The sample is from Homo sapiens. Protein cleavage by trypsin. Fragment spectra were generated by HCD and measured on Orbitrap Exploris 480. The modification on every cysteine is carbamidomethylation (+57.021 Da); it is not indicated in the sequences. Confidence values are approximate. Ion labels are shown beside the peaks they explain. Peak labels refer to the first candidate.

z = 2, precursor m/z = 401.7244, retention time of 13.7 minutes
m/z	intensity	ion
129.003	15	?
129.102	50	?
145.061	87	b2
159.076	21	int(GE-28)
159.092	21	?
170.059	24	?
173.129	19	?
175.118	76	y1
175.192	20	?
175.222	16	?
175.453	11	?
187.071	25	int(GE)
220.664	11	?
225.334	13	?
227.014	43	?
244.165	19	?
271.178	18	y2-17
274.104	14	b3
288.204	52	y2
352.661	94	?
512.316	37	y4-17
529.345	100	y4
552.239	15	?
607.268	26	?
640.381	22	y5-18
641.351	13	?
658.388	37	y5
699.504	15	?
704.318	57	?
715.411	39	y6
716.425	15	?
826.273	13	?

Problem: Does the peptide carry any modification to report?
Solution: No modifications to list.

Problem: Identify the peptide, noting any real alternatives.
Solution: SGEQILR, strong; else SGEQLLR, very weak
The I/L forms fit the peaks equally well.

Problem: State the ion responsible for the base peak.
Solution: m/z 529.345, ion y4, the last 4 residues (QILR), charge 1+.

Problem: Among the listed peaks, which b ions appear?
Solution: b2 and b3.

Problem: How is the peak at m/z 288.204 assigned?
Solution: The annotation at m/z 288.204 is y2, which stands for the last 2 residues (LR), charge 1+.